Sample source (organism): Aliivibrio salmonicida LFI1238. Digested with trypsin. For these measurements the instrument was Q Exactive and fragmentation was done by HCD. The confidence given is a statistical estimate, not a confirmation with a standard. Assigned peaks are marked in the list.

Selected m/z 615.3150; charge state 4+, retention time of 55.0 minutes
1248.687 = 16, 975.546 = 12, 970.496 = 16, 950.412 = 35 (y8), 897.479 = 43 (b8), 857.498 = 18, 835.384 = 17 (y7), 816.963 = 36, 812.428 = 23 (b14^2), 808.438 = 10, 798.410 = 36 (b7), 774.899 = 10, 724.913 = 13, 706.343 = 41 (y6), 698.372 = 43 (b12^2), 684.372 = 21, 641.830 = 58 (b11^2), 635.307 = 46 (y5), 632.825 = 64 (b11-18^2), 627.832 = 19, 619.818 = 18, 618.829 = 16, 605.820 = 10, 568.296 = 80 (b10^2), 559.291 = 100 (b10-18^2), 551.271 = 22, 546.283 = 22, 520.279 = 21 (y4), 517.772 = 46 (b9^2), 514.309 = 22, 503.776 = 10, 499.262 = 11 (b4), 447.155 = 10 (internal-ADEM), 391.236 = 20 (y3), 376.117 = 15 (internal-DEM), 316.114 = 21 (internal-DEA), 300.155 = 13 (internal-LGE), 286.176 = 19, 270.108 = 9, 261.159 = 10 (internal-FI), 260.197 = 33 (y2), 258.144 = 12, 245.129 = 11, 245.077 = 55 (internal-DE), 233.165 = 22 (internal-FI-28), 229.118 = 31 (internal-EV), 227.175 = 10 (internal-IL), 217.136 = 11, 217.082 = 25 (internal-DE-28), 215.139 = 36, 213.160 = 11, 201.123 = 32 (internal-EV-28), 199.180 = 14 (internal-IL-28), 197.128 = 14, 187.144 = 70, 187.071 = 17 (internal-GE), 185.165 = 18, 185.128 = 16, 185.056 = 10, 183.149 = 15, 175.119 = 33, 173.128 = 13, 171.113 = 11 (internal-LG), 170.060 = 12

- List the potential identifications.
  - DRLNLGEVHTFILDEADEMLK (high)

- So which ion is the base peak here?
  m/z 559.291: b10-18^2, the first 10 residues (DRLNLGEVHT), charge 2+ after loss of water.

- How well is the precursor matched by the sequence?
  A theoretical m/z of 615.3125 puts the error at +4.0 ppm.